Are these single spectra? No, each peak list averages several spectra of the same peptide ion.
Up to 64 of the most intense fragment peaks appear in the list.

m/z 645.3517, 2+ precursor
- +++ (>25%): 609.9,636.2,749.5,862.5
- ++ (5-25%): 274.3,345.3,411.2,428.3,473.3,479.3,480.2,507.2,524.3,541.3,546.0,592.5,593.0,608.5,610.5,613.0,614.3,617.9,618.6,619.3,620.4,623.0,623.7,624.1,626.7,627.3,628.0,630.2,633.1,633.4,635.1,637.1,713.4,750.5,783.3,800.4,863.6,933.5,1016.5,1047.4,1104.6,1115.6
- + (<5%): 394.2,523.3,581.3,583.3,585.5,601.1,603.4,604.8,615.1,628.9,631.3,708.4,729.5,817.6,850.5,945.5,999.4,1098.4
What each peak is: y6 749.5 | y7 862.5 | y9^2+ or b6-NH3 524.3 | y8 933.5 | y4 473.3 | b6 541.3 | b11 1115.6 | y10 1104.6 | b5 428.3 | b8-NH3 800.4 | y5-NH3 619.3 | b10 1016.5 | y6 iso1 750.5 | y3 345.3 | b5-NH3 411.2 | y2 274.3 | y7 iso1 863.6 | b10-NH3 999.4 | b6-H2O 523.3 | b9 945.5
First choice: NAGNAILYQAVR (99%)
Modified residues: none
Explained intensity: 32%
Protein match: AP-1 complex subunit gamma-1 (apl4, Q9UU81)
Protein's organism: Schizosaccharomyces pombe
Order not shown by the fragments: N1-A2, G3-N4, L7-Y8

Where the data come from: The sample was prepared from Schizosaccharomyces pombe. Fragmentation by CID. Fragment m/z values are accurate only to about 0.5.